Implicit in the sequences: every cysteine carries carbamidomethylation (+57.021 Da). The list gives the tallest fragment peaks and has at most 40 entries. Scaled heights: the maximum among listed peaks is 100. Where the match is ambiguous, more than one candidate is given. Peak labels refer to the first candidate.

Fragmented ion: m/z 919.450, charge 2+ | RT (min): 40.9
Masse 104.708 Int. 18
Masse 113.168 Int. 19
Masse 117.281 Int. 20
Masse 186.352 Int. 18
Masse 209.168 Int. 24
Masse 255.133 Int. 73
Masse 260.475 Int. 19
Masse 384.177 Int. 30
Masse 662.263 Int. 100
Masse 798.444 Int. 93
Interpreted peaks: 798.444 [y7] | 255.133 [b2 +(+26)-ID] | 384.177 [b3 +E] | 662.263 [b5 +YD]
ID: (+26)-IDEYDYSKPIQGQQK
Confidence: tentative

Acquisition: Organism(s): Homo sapiens. Sample details: run type: fraction series; material: kidney cortex biopsy, pooled; fraction: gel slice 11. Proteins were proteolysed with trypsin. The experiment used Q Exactive HF as its mass spectrometer.